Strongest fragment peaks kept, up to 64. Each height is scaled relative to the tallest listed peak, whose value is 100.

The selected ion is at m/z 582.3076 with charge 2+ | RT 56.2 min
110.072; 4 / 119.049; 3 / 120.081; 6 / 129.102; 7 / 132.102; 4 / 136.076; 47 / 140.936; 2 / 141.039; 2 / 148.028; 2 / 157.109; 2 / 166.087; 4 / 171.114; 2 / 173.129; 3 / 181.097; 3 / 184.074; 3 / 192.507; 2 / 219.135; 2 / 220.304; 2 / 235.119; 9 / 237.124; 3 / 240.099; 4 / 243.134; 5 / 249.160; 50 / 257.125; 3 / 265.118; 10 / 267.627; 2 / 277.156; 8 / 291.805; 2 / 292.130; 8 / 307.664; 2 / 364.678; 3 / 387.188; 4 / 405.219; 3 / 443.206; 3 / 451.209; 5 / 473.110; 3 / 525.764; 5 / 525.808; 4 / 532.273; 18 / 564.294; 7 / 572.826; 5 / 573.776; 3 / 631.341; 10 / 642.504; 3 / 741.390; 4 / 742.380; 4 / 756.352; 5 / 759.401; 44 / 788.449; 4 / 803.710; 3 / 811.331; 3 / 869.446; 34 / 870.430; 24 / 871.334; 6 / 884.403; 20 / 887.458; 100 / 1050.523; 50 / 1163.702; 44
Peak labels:
* 132.102 = y1
* 532.273 = y4
* 631.341 = y5
* 759.401 = y6
* 887.458 = y7
* 1050.523 = y8
* 525.764 = y8^2
* 277.156 = b2
* 788.449 = b6
* 243.134 = y2-18
* 307.664 = y5-17^2
* 741.390 = y6-18
* 742.380 = y6-17
* 869.446 = y7-18
* 870.430 = y7-17
* 249.160 = a2
* 257.125 = internal QQ
* 292.130 = internal YQ
* 136.076 = imm(Y)
Candidate sequences:
1. IYQQVRDEL, 99%
Mods: none | Error: +2.1 ppm | Intensity explained: 68% | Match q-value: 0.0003 | Protein: DNA-binding protein SATB2 (SATB2, Q9UPW6) | Residues whose order the peaks leave open: D7-E8

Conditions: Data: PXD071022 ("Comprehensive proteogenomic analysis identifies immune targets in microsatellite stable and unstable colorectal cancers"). organism=Homo sapiens. Sample conditions: material: primary tumor tissue (large intestine); clinical group: colorectal adenocarcinoma; extract: HLA class I peptides (W6/32 immunoprecipitation). No enzymatic digestion preceded the measurement of these peptides. Instrument for these spectra: Orbitrap Ascend.